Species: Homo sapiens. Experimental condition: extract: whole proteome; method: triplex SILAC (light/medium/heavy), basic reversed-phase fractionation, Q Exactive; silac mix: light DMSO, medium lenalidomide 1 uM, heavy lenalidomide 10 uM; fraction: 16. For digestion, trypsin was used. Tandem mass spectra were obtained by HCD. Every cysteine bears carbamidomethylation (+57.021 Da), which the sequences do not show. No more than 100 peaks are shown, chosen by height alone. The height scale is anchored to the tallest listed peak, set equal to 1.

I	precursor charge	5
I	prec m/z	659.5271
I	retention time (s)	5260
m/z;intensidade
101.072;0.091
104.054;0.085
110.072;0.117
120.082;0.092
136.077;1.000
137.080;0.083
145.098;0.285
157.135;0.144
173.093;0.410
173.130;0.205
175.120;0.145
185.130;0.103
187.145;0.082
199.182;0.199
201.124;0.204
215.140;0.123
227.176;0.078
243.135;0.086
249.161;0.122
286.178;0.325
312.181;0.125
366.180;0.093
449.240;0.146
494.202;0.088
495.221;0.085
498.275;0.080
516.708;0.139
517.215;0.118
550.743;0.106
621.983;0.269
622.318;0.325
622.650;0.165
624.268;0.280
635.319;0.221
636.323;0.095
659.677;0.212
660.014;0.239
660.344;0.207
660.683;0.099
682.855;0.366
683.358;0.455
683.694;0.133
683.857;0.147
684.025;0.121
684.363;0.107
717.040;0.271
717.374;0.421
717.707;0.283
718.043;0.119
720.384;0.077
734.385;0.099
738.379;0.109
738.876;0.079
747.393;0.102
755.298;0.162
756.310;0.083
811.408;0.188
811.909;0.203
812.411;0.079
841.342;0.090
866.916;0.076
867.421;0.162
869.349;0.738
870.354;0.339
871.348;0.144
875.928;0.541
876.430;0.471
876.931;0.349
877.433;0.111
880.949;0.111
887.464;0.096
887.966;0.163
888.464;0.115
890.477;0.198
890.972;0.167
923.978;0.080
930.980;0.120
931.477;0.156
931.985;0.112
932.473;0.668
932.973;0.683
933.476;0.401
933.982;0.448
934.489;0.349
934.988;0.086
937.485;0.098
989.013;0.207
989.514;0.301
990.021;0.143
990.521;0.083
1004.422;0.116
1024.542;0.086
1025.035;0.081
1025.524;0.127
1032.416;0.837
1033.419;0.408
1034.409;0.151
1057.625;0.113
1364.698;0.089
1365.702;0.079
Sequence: DLHEEMNYITAIIEEQPKNYQVWHHR (prob. 99%)
Mods: none
Elemental formula: C147H217N41O44S
Calculated monoisotopic mass: 3292.5724 Da
Precursor error: +8.1 ppm
Intensity explained: 79%
Cleavages seen: 19 of 25
From protein: Protein farnesyltransferase/geranylgeranyltransferase type-1 subunit alpha (FNTA, P49354)
Protein's organism: Homo sapiens
Order taken from the database: D1-H3, E15-Q16, P17-N19, Y20-Q21
Annotated peaks: imm Y 136.08, b8 1032.42, b7 869.35, y14^2 isotope 932.97, y14^2 932.47, y13^2 875.93, y13^2 isotope 876.43, y16^3 683.36, y14^2 3rd isotope 933.98, y17^3 isotope 717.37, internal TA 173.09, b8 isotope 1033.42, y14^2 2nd isotope 933.48, y10^2 682.86, y13^2 2nd isotope 876.93, b7 isotope 870.35, internal ITA 286.18, y14^3 isotope 622.32, y15^2 isotope 989.51, internal TA-28 145.10, y17^3 2nd isotope 717.71, b5 624.27, y17^3 717.04, y14^3 621.98, y4 635.32, y15^2 989.01, a2 201.12, y12^2 isotope 811.91, internal II-28 199.18, y12^2 811.41, y14^3 2nd isotope 622.65, b6 755.30, y13-17^2 867.42, y3 449.24, y1 175.12, internal AI-28 157.14, y15^2 2nd isotope 990.02, b8^2 516.71, y16^3 isotope 683.69, y7 1025.52, y2 312.18, internal IT 215.14, y16^3 2nd isotope 684.03, y17^3 3rd isotope 718.04, imm H 110.07, a8 1004.42, y13^2 3rd isotope 877.43, y11-17^2 738.38, y16^3 3rd isotope 684.36, internal AI 185.13, y5 734.39, y4 isotope 636.32, b3 366.18, imm Q 101.07, y10 1364.70, internal IE 243.14, y16^2 1024.54, b4 495.22, imm M 104.05, imm Y isotope 137.08, y15^2 3rd isotope 990.52, internal IT-28 187.15, y16^2 isotope 1025.04, y10 isotope 1365.70, y12^2 2nd isotope 812.41, y11-17^2 isotope 738.88, internal II 227.18, y13-18^2 866.92